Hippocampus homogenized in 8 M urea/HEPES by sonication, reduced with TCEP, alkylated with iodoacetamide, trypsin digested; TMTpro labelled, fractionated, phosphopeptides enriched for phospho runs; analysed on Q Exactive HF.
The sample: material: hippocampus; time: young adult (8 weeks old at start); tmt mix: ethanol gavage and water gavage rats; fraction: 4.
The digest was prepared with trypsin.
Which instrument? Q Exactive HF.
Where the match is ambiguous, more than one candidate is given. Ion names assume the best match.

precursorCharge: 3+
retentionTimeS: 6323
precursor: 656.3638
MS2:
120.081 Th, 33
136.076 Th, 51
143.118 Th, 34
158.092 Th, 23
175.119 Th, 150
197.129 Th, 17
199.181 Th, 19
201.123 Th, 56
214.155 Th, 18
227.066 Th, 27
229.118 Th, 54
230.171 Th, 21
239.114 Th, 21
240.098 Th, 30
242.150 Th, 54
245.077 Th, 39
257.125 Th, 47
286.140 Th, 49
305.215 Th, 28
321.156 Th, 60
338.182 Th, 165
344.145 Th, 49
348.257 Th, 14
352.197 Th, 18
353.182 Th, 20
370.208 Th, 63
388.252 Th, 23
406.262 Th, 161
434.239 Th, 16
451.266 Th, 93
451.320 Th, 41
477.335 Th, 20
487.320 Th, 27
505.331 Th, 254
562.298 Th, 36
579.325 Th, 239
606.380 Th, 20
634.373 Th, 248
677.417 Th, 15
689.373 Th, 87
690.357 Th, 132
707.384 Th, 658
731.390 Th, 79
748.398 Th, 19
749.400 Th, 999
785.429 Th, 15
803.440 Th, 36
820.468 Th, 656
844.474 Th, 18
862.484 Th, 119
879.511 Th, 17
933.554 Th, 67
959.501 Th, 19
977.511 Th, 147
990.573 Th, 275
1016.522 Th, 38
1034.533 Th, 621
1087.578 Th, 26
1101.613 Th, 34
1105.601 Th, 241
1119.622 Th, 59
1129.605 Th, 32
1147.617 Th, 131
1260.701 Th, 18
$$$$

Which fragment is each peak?
immonium Y = 136.076; y1-NH3 = 158.092; y1 = 175.119; int VE-CO = 201.123; int IQ-CO = 214.155; int ED-H2O = 227.066; int VE = 229.118; int IQ = 242.150; int ED = 245.077; int QQ = 257.125; int LDG = 286.140; tag ion = 305.215; y2-NH3 = 321.156; y2 = 338.182; int VED = 344.145; int IQQ = 370.208; b1 = 406.262; y3-NH3 = 434.239; y3 = 451.266; a2 = 477.335; b2-H2O = 487.320; b2 = 505.331; y4-NH3 = 562.298; y4 = 579.325; a3 = 606.380; b3 = 634.373; y5-NH3 = 690.357; y5 = 707.384; b4-H2O = 731.390; b4 = 749.400; y6-NH3 = 803.440; y6 = 820.468; b5-H2O = 844.474; b5 = 862.484; y7 = 933.554; b6-H2O = 959.501; b6 = 977.511; y8 = 990.573; b7-H2O = 1016.522; b7 = 1034.533; y9 = 1105.601; a8 = 1119.622; b8-H2O = 1129.605; b8 = 1147.617; b9 = 1260.701

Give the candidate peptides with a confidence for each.
[TMTpro]-TVEDLDGLIQQIYR
Confidence in the match: 0.99

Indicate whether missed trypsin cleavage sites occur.
Count: 0.

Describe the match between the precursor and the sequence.
Using the theoretical m/z of 656.3638, one obtains an error of 0.0 ppm.